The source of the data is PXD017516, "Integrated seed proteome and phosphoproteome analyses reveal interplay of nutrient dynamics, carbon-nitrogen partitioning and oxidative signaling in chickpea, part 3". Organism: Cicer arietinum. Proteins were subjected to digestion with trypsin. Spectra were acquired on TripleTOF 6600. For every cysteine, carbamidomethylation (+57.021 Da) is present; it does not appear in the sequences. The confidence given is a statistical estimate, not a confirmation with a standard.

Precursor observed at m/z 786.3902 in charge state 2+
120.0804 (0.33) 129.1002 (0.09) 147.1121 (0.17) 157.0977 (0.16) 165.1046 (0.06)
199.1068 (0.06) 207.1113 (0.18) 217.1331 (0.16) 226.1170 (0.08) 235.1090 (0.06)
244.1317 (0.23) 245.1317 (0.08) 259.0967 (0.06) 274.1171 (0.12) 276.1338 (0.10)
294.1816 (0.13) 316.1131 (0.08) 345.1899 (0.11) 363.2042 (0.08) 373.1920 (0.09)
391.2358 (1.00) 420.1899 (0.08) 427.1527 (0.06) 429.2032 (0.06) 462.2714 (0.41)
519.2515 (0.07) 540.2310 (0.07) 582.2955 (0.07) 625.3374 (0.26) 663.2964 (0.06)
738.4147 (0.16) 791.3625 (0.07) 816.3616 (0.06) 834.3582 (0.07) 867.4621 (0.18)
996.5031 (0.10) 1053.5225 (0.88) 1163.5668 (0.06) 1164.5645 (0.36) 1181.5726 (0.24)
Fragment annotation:
147.1121,y1 +K
294.1816,y2 +F
391.2358,y3 +P
462.2714,y4 +A
625.3374,y5 +Y
738.4147,y6 +I
867.4621,y7 +E
996.5031,y8 +E
1053.5225,y9 +G
1181.5726,y10 +Q
157.0977,b2 +VG
244.1317,b3 +S
519.2515,b5 +FQ
834.3582,b8 +GEE
1163.5668,y10-18
1164.5645,y10-17
582.2955,y10-18^2
226.1170,b3-18
373.1920,b4-18
816.3616,b8-18
129.1002,a2
207.1113,int. SF-28
235.1090,int. SF
276.1338,int. FQ
316.1131,int. GEE
420.1899,int. GSFQ
120.0804,immonium F
Best match: VGSFQGEEIYAPFK
Chance of being right: 0.99
Mods: none
Precursor mass error: -0.6 ppm
Measured neutral mass: 1570.766 Da
Order taken from the database: V1-G2